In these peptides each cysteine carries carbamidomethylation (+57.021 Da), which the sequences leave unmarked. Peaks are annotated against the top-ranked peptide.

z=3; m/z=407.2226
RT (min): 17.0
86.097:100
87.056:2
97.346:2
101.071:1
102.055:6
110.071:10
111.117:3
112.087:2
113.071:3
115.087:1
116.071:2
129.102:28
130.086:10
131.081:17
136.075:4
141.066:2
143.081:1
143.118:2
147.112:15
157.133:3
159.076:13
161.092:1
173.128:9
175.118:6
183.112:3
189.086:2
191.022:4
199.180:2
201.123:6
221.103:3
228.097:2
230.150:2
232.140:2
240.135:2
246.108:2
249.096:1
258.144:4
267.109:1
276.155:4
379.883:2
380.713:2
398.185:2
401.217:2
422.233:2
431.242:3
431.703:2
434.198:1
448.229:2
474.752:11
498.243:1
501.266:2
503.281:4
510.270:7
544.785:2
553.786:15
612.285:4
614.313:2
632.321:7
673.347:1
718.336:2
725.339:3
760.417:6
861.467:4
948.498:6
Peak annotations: y1+ +K at 147.112 | y2+ +E at 276.155 | y4+ +NL at 503.281 | y5+ +E at 632.321 | y6+ +K at 760.417 | y6++ at 380.713 | y7+ +T at 861.467 | y8+ +S at 948.498 | y8++ at 474.752 | y9++ +A at 510.270 | y10++ +S at 553.786 | b2+ +IS at 201.123 | y1-H2O+ at 129.102 | y1-NH3+ at 130.086 | y2-H2O+ at 258.144 | y5-H2O+ at 614.313 | y7-H2O++ at 422.233 | y9-H2O++ at 501.266 | y10-H2O++ at 544.785 | b2-H2O+ at 183.112 | a2+ at 173.128 | precursor-H2O+++ at 401.217 | int SA-CO at 131.081 | int SA-H2O at 141.066 | int SA at 159.076 | int ST-CO at 161.092 | int ST at 189.086 | int SAS-H2O at 228.097 | int TK at 230.150 | int SAS at 246.108 | L/I immonium at 86.097 | N immonium at 87.056 | E immonium at 102.055
Suggested sequence: ISASTKENLEK (0.99)
PTMs: none | Molecular formula: C51H90N14O20 | Calculated mass: 1218.6456 Da | Bonds covered: 9 of 10 | Precursor neutral mass: 1218.646 Da | Order not shown by the fragments: N8-L9

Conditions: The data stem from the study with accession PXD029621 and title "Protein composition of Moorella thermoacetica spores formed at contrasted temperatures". Sample species: Moorella thermoacetica ATCC 39073. The sample: strain: ATCC 39073; material: spores; treatment: sporulation at 55 °C; medium: meat liver agar; extract: total spore protein extract. The protease here was trypsin. How were the spectra acquired? On Exactive Plus, using HCD.